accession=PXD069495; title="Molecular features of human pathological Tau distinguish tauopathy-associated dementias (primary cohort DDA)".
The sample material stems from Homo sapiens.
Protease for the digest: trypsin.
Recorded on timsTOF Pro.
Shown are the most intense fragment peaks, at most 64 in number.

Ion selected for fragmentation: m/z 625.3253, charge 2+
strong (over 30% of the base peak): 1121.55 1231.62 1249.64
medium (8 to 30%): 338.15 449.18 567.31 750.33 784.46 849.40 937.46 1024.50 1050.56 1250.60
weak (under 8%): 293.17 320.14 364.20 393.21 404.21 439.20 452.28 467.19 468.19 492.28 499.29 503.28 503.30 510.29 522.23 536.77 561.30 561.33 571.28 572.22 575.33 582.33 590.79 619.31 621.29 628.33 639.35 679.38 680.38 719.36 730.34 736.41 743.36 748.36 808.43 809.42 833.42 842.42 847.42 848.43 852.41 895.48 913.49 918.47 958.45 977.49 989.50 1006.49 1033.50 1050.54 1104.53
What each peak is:
b5	571.28
y5	679.38
y6	808.43
y7	937.46
y8-H2O	1006.49
y8	1024.50
y9-NH3	1104.53
y9	1121.55
precursor	1249.64
Possible peptides:
* KPSEEEYVIR [99%]
Chemical formula: C55H88N14O19; Monoisotopic mass: 1248.6350 Da; Precursor error: +0.8 ppm; Matched intensity: 36%; Organism: Homo sapiens